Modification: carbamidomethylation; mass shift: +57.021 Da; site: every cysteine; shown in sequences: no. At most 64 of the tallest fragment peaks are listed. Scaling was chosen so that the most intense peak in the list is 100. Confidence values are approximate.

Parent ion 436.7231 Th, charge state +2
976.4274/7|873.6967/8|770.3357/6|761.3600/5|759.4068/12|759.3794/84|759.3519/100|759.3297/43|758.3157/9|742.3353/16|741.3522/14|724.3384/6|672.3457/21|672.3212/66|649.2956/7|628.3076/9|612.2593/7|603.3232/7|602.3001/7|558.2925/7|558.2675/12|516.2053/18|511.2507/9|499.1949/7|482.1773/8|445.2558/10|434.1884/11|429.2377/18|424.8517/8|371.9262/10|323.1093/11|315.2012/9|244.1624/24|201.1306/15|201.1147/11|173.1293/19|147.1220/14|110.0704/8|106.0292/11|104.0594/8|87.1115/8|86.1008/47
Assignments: y2 = 244.1624 | y3 = 315.2012 | y4 = 429.2377 | y6 = 672.3212 | y7 = 759.3519 | y7-H2O = 741.3522 | y7-NH3 = 742.3353 | b6-NH3 = 612.2593 | a2 = 173.1293
What it could be: {"ISNENAPK": "99%"}
Modified residues: none; Chemical formula: C36H61N11O14; Monoisotopic mass: 871.4399 Da; Precursor error: -9.5 ppm; Explained intensity: 37%; Residues the ladder does not order: N3-E4, P7-K8

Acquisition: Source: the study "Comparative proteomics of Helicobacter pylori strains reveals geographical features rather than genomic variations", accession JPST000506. Sample details: organism: Helicobacter pylori. Enzymatic digestion was performed using trypsin.